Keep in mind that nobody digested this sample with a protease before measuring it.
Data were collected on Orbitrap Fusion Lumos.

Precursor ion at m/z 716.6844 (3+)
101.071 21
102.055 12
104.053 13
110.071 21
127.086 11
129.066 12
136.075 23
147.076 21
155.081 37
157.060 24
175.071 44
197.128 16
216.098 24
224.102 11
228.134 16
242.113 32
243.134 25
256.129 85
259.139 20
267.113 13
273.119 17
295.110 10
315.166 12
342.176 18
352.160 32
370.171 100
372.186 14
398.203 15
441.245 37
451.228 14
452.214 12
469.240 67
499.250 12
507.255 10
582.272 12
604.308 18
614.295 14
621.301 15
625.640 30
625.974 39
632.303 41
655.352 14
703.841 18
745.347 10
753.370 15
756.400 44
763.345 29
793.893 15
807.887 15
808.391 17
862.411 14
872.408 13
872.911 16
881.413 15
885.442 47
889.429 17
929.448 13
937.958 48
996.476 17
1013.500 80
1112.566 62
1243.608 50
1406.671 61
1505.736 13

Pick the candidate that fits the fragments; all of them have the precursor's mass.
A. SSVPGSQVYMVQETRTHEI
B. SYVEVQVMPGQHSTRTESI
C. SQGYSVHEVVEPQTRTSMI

(A)
Counting the matched b and y ions gives 16 for A, 0 for B and 3 for C.

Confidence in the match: 0.99
Peaks accounted for: 101.071 immonium Q | 102.055 immonium E | 104.053 immonium M | 110.071 immonium H | 127.086 internal-PG-CO | 136.075 immonium Y | 147.076 a(2) | 155.081 internal-PG | 157.060 b(2)-H2O | 175.071 b(2) | 197.128 internal-VP | 216.098 internal-SQ | 224.102 internal-PGS-H2O | 228.134 internal-QV | 242.113 internal-PGS | 243.134 y(2)-H2O | 256.129 b(3)-H2O | 273.119 internal-GSQ | 295.110 internal-YM | 315.166 internal-SQV | 370.171 internal-PGSQ | 372.186 internal-GSQV | 398.203 y(3) | 469.240 internal-PGSQV | 499.250 y(4) | 507.255 y(8) 2+ | 625.640 y(16) 3+ | 625.974 y(16) 3+ isotope | 632.303 internal-PGSQVY | 655.352 y(5) | 703.841 y(11) 2+ | 753.370 y(12) 2+ | 756.400 y(6) | 808.391 y(13)-H2O 2+ | 885.442 y(7) | 889.429 y(15) 2+ | 929.448 y(16)-NH3 2+ | 937.958 y(16) 2+ | 996.476 y(8)-NH3 | 1013.500 y(8) | 1112.566 y(9) | 1243.608 y(10) | 1406.671 y(11) | 1505.736 y(12)